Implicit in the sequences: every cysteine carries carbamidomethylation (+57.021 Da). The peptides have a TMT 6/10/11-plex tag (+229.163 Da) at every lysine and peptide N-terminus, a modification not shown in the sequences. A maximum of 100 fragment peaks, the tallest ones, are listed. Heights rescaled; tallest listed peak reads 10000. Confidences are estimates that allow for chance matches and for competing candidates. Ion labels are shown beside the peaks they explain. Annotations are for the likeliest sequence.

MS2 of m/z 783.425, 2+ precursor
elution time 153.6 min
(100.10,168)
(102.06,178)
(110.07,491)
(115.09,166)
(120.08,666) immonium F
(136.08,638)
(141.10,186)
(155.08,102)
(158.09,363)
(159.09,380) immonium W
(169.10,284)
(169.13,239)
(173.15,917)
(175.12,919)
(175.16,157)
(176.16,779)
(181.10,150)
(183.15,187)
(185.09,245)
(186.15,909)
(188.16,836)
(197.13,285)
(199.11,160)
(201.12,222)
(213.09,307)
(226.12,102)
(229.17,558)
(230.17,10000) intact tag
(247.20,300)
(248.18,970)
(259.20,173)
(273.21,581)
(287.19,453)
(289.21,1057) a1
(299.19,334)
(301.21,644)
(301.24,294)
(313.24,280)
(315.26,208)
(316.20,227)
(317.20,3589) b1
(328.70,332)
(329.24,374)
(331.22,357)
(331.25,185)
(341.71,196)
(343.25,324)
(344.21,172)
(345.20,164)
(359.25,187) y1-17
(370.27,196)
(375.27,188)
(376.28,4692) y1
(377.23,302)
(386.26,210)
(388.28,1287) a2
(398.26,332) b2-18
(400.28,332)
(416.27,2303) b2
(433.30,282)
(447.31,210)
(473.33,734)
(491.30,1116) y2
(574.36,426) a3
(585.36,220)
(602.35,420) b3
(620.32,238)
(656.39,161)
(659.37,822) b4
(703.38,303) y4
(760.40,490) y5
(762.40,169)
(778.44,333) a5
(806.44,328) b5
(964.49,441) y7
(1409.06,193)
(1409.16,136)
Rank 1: SVWGFGPDDK (0.99)
Formula: C67[13C]8H110N14[15N]2O20 | Theoretical neutral mass: 1564.8291 Da | Explained intensity: 60% | Backbone bonds with an ion: 8 of 9 | Neutral mass: 1564.835 Da | Order taken from the database: P7-D8

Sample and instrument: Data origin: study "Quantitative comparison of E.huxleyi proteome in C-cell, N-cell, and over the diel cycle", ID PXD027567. Origin (species): Emiliania huxleyi. Cells sonicated in SDS buffer, FASP/on-filter tryptic digest, TMT labelling, C18 desalting; nanoLC (EASY-nLC 1000, C18, 4 h gradient) on Q Exactive HF. Protease for the digest: trypsin. Instrument = Q Exactive HF; fragmentation = HCD.